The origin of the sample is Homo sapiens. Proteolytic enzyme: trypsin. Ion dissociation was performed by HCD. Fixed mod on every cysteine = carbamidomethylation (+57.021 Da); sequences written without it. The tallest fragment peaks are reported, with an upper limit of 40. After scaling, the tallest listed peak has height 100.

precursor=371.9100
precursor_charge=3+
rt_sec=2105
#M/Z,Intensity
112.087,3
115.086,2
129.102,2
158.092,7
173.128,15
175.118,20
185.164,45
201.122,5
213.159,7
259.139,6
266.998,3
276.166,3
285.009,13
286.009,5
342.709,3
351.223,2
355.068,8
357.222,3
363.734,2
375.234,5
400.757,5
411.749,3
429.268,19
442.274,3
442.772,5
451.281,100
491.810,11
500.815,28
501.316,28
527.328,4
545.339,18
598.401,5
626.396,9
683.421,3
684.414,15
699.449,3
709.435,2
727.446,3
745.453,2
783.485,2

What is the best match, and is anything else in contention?
LVTVRGIVTR
Match probability: 0.90

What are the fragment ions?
{"immonium R-NH3": 112.087, "y1-NH3": 158.092, "int. VT-CO": 173.128, "y1": 175.118, "a2": 185.164, "int. VT": 201.122, "b2": 213.159, "y2-NH3": 259.139, "y2": 276.166, "y6-NH3²⁺": 342.709, "y6²⁺": 351.223, "y3-H2O": 357.222, "y3": 375.234, "y7²⁺": 400.757, "y8-H2O²⁺": 442.274, "y8-NH3²⁺": 442.772, "y8²⁺": 451.281, "y9-H2O²⁺": 491.810, "y9²⁺": 500.815, "y9²⁺ 13C": 501.316, "y5-H2O": 527.328, "y5": 545.339, "a6": 598.401, "b6": 626.396, "y6-NH3": 684.414, "y7-NH3": 783.485}

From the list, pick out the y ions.
y1, y2, y3, y5, y6, y7, y8 and y9.

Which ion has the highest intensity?
m/z 451.281 is identified as y8²⁺, representing the last 8 residues (TVRGIVTR), charge 2+.

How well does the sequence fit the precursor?
The deviation from the calculated m/z of 371.9083 is +4.7 ppm.